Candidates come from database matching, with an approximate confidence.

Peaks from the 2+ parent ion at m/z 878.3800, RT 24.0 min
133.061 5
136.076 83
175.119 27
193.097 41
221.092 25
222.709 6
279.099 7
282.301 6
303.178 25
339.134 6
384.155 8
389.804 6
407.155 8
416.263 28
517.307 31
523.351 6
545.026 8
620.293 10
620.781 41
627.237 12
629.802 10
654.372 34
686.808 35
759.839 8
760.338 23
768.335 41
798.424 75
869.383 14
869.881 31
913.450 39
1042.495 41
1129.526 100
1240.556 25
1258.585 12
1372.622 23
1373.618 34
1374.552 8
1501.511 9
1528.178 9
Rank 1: GYYNQ[Deamidated]SEDGSHTLQR
ID confidence: 80%
Also possible: GYYNQ[Deamidated]SEDGSHTIQR (15%)
Measured neutral mass: 1754.745 Da
Peak labels under the best match:
1129.526: y10
136.076: imm. Y
798.424: y7
768.335: y13++
1042.495: y9
193.097: a2
620.781: y11-H2O++
913.450: y8
686.808: y12++
1373.618: y12 isotope
654.372: y5
869.881: p-NH3++
517.307: y4
416.263: y3
175.119: y1
221.092: b2
1240.556: y11-H2O
303.178: y2
1372.622: y12
869.383: p-H2O++
1258.585: y11
627.237: b5
407.155: int YNQ[Deamidated]
759.839: y13-NH3++
384.155: b3

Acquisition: The material is from Homo sapiens. Precursors were fragmented using HCD.